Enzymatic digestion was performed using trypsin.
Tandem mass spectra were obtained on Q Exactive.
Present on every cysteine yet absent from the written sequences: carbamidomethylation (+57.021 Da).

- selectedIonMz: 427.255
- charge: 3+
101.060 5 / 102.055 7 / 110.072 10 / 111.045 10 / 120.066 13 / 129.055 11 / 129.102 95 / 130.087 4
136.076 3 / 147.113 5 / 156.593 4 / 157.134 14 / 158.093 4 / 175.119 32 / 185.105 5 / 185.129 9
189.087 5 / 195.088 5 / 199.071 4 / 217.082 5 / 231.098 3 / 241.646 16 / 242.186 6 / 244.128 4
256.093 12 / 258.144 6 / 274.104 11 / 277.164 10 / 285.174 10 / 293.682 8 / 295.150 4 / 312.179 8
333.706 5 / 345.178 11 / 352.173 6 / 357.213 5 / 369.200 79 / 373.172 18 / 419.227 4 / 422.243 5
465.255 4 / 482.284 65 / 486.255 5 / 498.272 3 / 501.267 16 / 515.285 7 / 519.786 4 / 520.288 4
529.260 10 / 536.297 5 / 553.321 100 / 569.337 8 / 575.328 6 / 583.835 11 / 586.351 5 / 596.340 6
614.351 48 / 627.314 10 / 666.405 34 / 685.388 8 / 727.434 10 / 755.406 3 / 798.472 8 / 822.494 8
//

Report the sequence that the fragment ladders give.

Precursor m/z = 427.255, charge = 3+, neutral mass = 1278.743 Da.

With water plus a proton (19.018) as the starting point, the y ladder from the C-terminus reads:
y1 175.119: +156.101 = R
y2 312.179: +137.060 = H
y3 369.200: +57.021 = G
y4 482.284: +113.084 = L/I
y5 553.321: +71.037 = A
y6 666.405: +113.084 = L/I
y 822.494: +156.089 = perhaps R, or G + V (order unknown)
From the final y ion to the full peptide (MH+): 457.26 = an unassigned stretch

Reading from the N-terminal end, the b series starts at a proton (1.007):
b2 242.186: +241.179 = perhaps K + L/I (order unknown)
b3 357.213: +115.027 = D
b5 515.285: +158.072 = perhaps A + S, or G + T (order unknown)
b6 614.351: +99.066 = V
b7 727.434: +113.083 = L/I
b8 798.472: +71.038 = A

The complement of y 822.494 lies 101.05 from b 357.213: T
The complement of y 822.494 lies 57.02 from b 515.285: G

Partial sequence: <gap 241.179>DTGVLALGHR. I and L are not distinguished.

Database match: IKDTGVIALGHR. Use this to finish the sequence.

- IK: calculated 241.179, observed 241.179
Peptide mass: 1278.741 Da (calculated).

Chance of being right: 0.99
Interpreted peaks:
- y5, 553.321
- y3, 369.200
- y4, 482.284
- b6, 614.351
- y6, 666.405
- y1, 175.119
- internal DTGV, 373.172
- y4^2+, 241.646
- internal IA-28, 157.134
- internal DTG-18, 256.093
- y11^2+, 583.835
- internal KDT, 345.178
- internal DTG, 274.104
- b7, 727.434
- y5^2+, 277.164
- Imm-H, 110.072
- internal IA, 185.129
- b8, 798.472
- y2, 312.179
- y8, 822.494
- b5, 515.285
- y3-17, 352.173
- b6-18, 596.340
- y11-17^2+, 575.328
- b5^2+, 258.144
- b2, 242.186
- internal GH, 195.088
- b3, 357.213
- y5-17, 536.297
- y6^2+, 333.706
- internal DT-28, 189.087
- internal DT, 217.082
- y3^2+, 185.105
- internal DT-18, 199.071
- y2^2+, 156.593
- y10^2+ 13C, 520.288
- y1-17, 158.093
- y10^2+, 519.786
- internal KD, 244.128
- y4-17, 465.255
- y2-17, 295.150